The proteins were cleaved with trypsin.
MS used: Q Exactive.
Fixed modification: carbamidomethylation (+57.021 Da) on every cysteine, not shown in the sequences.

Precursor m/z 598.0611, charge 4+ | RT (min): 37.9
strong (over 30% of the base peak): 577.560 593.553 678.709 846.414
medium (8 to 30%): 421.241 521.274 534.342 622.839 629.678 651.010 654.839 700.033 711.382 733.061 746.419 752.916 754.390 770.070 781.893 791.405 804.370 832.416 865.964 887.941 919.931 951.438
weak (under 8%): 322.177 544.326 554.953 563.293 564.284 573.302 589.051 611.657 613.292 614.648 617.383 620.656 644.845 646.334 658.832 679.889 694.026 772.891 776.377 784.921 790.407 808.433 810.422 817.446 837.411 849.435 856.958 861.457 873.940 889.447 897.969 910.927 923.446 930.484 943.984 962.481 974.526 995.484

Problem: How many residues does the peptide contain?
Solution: 18 amino acid residues.

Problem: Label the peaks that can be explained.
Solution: 534.342: y4 | 810.422: y6 +EM(+15.99) | 654.839: y10++ | 711.382: y11++ +L | 784.921: y12++ +F | 849.435: y13++ +E | 897.969: y14++ +P | 651.010: y15+++ +R | 700.033: y16+++ +F | 754.390: y17+++ +Y | 790.407: b12++ | 746.419: y6-CH4SO | 974.526: y8-CH4SO | 622.839: y10-CH4SO++ | 646.334: y10-NH3++ | 752.916: y12-CH4SO++ | 865.964: y14-CH4SO++ | 889.447: y14-NH3++ | 804.370: b6-NH3 | 951.438: b7-NH3 | 781.893: b12-NH3++ | 846.414: b13-NH3++ | 919.931: b14-NH3++ | 593.553: parent-H2O++++

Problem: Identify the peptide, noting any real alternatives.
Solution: QYFRPEFLNRLDEM(+15.99)IVFR
P(correct): 99%
Also possible: none

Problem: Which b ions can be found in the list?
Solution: b12.

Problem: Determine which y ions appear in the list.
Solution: y4, y6, y10, y11, y12, y13, y14, y15, y16 and y17.

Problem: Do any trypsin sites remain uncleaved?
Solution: 1, C-terminal to R10.